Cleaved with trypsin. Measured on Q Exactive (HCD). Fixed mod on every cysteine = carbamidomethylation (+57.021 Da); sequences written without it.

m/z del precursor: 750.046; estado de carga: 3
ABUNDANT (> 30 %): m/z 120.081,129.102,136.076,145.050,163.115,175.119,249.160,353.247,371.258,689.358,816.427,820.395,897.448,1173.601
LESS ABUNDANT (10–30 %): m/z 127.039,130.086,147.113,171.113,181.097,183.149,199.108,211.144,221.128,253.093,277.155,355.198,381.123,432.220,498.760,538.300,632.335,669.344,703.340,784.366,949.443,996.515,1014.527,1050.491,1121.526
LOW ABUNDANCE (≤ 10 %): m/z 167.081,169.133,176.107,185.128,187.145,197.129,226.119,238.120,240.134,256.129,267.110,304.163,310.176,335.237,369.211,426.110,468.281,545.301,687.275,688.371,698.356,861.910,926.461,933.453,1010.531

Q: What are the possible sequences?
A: IPSAVGYQPTLATEMGSLQER
Chance of being right: 99%

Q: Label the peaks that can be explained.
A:
- imm Y, 136.08
- y1, 175.12
- a2, 183.15
- b2, 211.14
- int PSA-H2O, 238.12
- int PSA, 256.13
- y2, 304.16
- int PSAV, 355.20
- b4, 369.21
- y3, 432.22
- b5, 468.28
- y4, 545.30
- y5, 632.34
- b7, 688.37
- y6, 689.36
- b8, 816.43
- y7, 820.40
- y8, 949.44
- b10-H2O, 996.52
- b10, 1014.53
- y9, 1050.49
- y10, 1121.53

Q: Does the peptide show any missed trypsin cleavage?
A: None.